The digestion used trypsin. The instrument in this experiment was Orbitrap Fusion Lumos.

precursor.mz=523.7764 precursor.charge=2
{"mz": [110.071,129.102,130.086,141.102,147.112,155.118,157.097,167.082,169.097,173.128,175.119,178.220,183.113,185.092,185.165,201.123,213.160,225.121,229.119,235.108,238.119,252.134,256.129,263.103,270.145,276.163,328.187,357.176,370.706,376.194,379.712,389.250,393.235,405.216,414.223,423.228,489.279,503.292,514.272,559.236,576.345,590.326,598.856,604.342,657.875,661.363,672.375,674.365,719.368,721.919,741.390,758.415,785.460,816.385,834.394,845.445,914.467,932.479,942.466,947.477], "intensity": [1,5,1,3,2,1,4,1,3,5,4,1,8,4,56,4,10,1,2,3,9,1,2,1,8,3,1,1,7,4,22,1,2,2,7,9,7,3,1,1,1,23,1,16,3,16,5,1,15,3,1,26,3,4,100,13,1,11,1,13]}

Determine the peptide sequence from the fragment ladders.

The precursor sits at m/z 523.7764 with charge 2+, so the neutral mass is 1045.538 Da.

The y ladder begins at 19.018 (water plus a proton) and is read from the C-terminus:
y1 175.119: +156.101 = R
y2 276.163: +101.044 = T
y3 389.250: +113.087 = L/I
y4 503.292: +114.042 = N
y5 604.342: +101.050 = T
y6 719.368: +115.026 = D
y7 834.394: +115.026 = D
y8 947.477: +113.083 = L/I
Mass difference, last y ion to MH+: 99.07 = V

b ions, from the N-terminus, starting at a proton (1.007):
b2 213.160: +212.153 = perhaps L/I + V (order unknown)
b3 328.187: +115.027 = D

The assignment is VIDDTNITR, and calculation gives its mass as 1045.540 Da. Caveat: nothing in these steps tells L from I.

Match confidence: very high, 99%
Assigned peaks: 175.119 = y1; 185.165 = a2; 213.160 = b2; 229.119 = int(ID); 276.163 = y2; 328.187 = b3; 389.250 = y3; 503.292 = y4; 604.342 = y5; 719.368 = y6; 816.385 = y7-H2O; 834.394 = y7; 947.477 = y8
Probable co-eluting peptide: LSSPATLNSR, charge 2, m/z 523.28; its peaks: 201.123 = b2; 376.194 = y3; 489.279 = y4; 590.326 = y5; 661.363 = y6; 758.415 = y7; 845.445 = y8; 932.479 = y9